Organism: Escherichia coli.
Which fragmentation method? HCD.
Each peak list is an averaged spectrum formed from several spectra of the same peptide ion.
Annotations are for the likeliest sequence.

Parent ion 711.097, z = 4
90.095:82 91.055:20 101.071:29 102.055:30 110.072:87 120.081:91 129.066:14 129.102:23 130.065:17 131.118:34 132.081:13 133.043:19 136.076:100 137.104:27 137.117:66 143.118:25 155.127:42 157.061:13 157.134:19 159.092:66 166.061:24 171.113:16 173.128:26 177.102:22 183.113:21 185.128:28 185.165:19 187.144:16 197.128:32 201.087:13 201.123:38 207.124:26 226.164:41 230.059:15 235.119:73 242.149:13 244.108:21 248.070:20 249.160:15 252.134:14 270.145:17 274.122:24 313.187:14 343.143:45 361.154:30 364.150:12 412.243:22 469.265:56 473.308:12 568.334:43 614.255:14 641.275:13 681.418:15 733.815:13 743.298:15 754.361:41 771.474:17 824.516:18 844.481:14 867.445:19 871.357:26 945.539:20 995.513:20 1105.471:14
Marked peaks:
- 171.113: b1
- 274.122: b2
- 361.154: b3
- 129.102: y1-H2O
- 201.123: y2-NH3
- 343.143: b3-H2O
- 143.118: a1
- 313.187: internal-QLA
- 364.150: internal-AEY
- 101.071: immonium Q
- 102.055: immonium E
- 110.072: immonium H
- 136.076: immonium Y
- 159.092: immonium W
Proposed sequence: [Carbamidomethyl]-ICSIPH[Carbamidomethyl]PSYH[Carbamidomethyl]EEQLAEYIVGWAK (15%); else [Carbamidomethyl]-ICSIPHPSYH[Carbamidomethyl]EEQLAE[Carbamidomethyl]YIVGWAK (10%); else [Carbamidomethyl]-ICSIPH[Carbamidomethyl]PSYHEEQLAE[Carbamidomethyl]YIVGWAK (10%)
The site of the modification is ambiguous.